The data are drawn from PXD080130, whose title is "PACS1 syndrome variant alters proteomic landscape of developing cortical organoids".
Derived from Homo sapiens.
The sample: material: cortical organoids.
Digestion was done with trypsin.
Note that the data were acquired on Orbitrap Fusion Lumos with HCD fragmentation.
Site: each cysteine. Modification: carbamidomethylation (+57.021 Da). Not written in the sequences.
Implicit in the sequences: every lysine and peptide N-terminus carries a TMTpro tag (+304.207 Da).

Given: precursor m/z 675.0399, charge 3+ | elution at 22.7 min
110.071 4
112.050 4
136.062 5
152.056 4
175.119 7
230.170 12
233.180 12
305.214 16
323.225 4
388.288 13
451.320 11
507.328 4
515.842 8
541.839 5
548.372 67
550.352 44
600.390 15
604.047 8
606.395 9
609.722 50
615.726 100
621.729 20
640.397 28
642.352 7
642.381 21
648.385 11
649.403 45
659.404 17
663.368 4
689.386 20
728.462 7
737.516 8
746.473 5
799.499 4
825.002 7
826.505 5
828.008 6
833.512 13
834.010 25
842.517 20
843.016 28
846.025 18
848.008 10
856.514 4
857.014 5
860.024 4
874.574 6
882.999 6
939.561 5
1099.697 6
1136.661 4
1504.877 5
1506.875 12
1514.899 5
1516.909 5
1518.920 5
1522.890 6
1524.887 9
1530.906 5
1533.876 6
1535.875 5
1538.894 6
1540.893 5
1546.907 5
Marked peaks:
mz,ion
110.071,immonium H
305.214,tag ion
451.320,y1
507.328,b3-NH3²⁺
515.842,b3²⁺
548.372,y2
550.352,b4-H3PO4²⁺
642.381,parent-H3PO4³⁺
689.386,b6-H3PO4²⁺
728.462,y4-H3PO4
737.516,b1
874.574,b2
1099.697,b4-H3PO4
Assignment: KHRS[+79.9663]PT[+79.9663]PK, probability 0.99
Modifications: phosphorylation on S4 and phosphorylation on T6 | Monoisotopic mass: 2022.0998 Da | Error: -1.0 ppm | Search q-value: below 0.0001 | Taxon: Homo sapiens | Observed mass: 2022.098 Da | Stretches of unproven order: S4-T6